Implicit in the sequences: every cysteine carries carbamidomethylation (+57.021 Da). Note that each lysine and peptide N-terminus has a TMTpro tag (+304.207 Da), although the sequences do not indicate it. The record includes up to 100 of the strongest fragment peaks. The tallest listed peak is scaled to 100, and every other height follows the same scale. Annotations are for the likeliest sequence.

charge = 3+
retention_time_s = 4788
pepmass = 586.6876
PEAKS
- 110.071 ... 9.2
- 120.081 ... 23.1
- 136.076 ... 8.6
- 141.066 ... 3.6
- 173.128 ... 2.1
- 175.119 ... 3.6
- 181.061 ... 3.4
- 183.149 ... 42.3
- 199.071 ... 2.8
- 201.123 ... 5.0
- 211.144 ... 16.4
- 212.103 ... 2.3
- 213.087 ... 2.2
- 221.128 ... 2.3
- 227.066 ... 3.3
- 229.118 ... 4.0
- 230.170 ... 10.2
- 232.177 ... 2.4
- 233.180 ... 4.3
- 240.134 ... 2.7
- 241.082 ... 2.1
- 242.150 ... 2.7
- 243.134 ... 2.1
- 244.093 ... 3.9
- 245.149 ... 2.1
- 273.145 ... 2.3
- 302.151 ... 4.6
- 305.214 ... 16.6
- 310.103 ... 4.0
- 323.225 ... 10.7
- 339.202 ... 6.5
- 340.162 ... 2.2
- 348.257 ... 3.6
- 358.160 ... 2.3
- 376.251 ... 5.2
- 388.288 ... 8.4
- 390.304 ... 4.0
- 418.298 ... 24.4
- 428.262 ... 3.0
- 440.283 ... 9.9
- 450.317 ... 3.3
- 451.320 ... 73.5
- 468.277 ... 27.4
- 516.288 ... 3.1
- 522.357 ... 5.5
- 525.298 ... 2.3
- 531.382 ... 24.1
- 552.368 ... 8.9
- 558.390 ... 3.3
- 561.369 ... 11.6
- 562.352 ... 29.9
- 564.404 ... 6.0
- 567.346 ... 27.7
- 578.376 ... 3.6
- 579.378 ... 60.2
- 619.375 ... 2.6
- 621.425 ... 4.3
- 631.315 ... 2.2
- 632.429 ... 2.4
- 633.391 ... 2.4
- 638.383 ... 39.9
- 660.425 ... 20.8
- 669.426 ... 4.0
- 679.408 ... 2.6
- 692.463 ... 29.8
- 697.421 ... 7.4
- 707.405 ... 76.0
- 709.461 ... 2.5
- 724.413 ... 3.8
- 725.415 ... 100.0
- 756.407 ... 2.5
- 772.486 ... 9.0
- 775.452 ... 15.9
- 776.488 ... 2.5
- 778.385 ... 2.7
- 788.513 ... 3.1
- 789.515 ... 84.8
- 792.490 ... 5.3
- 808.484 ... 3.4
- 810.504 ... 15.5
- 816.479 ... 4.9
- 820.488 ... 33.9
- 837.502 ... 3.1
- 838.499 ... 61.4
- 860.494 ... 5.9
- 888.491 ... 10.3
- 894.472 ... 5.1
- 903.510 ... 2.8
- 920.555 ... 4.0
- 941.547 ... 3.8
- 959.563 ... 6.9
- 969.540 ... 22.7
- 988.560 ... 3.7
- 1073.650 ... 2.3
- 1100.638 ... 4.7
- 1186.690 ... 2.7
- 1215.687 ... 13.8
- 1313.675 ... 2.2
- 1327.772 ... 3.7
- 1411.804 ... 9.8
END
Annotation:
136.08 immonium Y
173.13 int SL-CO
183.15 int PL-CO
201.12 int SL
211.14 int PL
242.15 int LQ
305.21 tag ion
339.20 int PLQ
440.28 a1
451.32 y1
468.28 b1
561.37 y2-H2O
562.35 y2-NH3
567.35 b2
579.38 y2
638.38 b3
692.46 y3
697.42 a4
707.41 b4-H2O
725.42 b4
772.49 y4-NH3
789.52 y4
810.50 a5
820.49 b5-H2O
838.50 b5
920.56 y5
941.55 a6
969.54 b6
First choice: YVASLMPLQK, 99%
Modifications: only the fixed ones
Chemical formula: C69[13C]14H138N14[15N]4O20S
Calculated mass: 1757.0407 Da
Precursor mass error: +0.2 ppm
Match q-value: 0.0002
Neutral mass: 1757.041 Da

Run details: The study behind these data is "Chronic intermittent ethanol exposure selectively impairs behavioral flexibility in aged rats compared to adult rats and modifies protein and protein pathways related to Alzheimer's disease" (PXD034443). Taxon: Rattus norvegicus. Recorded for this sample: material: hippocampus; time: young adult (8 weeks old at start); tmt mix: ethanol gavage and water gavage rats; fraction: 22. Proteolysis was carried out with trypsin. Spectrometer: Q Exactive HF.